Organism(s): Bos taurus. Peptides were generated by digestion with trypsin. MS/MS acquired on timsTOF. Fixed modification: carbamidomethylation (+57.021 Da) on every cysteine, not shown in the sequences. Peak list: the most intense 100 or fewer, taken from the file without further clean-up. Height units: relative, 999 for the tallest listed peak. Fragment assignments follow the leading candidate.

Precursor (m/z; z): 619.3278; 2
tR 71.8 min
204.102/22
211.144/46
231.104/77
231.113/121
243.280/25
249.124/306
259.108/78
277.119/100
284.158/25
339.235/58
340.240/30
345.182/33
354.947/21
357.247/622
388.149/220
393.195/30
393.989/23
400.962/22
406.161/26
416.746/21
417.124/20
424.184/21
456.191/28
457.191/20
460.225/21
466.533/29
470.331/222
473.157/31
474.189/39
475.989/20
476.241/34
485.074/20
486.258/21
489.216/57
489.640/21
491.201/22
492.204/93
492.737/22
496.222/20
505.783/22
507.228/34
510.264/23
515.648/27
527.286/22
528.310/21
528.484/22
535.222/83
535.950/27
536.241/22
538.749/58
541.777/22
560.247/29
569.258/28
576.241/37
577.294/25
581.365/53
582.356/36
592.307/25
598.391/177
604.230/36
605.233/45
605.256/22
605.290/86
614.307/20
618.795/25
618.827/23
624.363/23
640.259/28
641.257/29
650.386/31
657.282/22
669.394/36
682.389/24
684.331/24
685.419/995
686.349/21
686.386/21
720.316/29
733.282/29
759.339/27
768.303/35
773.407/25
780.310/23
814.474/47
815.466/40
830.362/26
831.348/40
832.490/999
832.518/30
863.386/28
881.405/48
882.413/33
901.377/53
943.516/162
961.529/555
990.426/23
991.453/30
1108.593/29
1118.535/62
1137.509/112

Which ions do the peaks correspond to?
- 357.247: y3
- 470.331: y4
- 598.391: y5
- 685.419: y6
- 832.490: y7
- 416.746: y7++
- 961.529: y8
- 1108.593: y9
- 277.119: b2
- 406.161: b3
- 640.259: b5
- 768.303: b6
- 881.405: b7
- 339.235: y3-H2O
- 581.365: y5-NH3
- 814.474: y7-H2O
- 815.466: y7-NH3
- 943.516: y8-H2O
- 259.108: b2-H2O
- 388.149: b3-H2O
- 535.222: b4-H2O
- 863.386: b7-H2O
- 249.124: a2
- 211.144: int. LP
- 424.184: int. FEF
- 492.204: int. EFSQ
- 340.240: y3-H2O isotope
- 882.413: b7 isotope

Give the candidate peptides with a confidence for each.
- EFEFSQLPLK (confident, 99%)

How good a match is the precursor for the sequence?
That is an error of +1.6 ppm, since the calculated m/z is 619.3268.

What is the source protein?
Signal recognition particle receptor subunit beta (A0AAA9TYX6), residues 298 to 307 (shared; other genes: 1).

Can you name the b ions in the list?
b2, b3, b5, b6 and b7.

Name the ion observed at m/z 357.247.
m/z 357.247: y3, the last 3 residues (PLK), charge 1+.